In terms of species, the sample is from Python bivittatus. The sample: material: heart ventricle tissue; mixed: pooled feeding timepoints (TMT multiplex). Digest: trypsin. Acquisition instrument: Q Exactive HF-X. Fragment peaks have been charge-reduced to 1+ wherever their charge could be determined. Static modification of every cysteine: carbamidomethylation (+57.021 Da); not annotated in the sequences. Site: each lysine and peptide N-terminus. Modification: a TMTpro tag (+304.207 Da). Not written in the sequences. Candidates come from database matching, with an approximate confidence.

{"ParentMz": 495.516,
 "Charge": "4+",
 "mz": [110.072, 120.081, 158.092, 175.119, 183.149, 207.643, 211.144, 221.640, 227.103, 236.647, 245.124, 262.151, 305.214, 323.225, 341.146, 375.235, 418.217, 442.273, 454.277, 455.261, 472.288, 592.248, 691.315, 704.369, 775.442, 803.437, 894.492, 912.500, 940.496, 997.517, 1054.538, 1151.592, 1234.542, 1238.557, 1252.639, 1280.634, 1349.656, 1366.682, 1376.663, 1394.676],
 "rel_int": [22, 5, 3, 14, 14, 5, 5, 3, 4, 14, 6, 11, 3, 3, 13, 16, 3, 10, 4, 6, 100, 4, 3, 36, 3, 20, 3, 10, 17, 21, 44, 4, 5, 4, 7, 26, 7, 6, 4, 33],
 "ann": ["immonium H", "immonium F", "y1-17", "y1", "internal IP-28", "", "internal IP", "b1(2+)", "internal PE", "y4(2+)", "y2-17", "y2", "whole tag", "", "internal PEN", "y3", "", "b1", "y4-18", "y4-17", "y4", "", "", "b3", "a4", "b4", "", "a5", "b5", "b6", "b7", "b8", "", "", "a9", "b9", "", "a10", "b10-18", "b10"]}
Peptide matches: {"HFDVHGGPENIPISR": "near certain"}
PTMs: only the fixed ones
Share of listed intensity explained: 93%
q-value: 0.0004
Source protein: Uncharacterized protein LOC103053807 (LOC103053807, A0A9F2RAW8)
Observed mass: 1978.035 Da